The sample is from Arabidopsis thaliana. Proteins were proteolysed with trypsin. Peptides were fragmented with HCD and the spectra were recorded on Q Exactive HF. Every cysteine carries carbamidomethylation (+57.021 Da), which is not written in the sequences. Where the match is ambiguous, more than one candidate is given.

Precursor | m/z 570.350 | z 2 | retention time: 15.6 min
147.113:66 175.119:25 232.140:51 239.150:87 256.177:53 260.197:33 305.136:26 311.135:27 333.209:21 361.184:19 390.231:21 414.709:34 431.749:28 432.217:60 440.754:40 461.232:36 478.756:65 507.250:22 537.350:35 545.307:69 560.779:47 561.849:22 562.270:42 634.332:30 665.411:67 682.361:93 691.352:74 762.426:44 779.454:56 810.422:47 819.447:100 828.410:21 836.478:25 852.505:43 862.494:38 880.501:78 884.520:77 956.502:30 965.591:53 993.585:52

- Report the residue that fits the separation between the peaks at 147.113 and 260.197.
  The residue matching the gap of 113.084 is leucine or isoleucine (L/I), residue mass 113.084.

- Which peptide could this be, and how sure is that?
  VRPALQNTLK
Match confidence: 99%

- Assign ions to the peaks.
  b2-NH3: 239.150
b8: 880.501
y8: 884.520
b6: 665.411
y1: 147.113
b7: 779.454
b2: 256.177
a9: 965.591
b9: 993.585
b7-NH3: 762.426
a8: 852.505
b8++: 440.754
b8-H2O: 862.494
b5: 537.350
y2: 260.197
b8-H2O++: 431.749
b7++: 390.231
b6++: 333.209

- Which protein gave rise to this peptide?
  (thale cress) hypothetical protein (AT9943_LOCUS18057, A0A7G2F6H5), residues 132 to 141 (shared; other genes: 4).

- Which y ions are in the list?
  y1, y2 and y8.

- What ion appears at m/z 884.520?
  m/z 884.520 is y8: the last 8 residues (PALQNTLK), charge 1+.

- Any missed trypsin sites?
  The peptide contains none.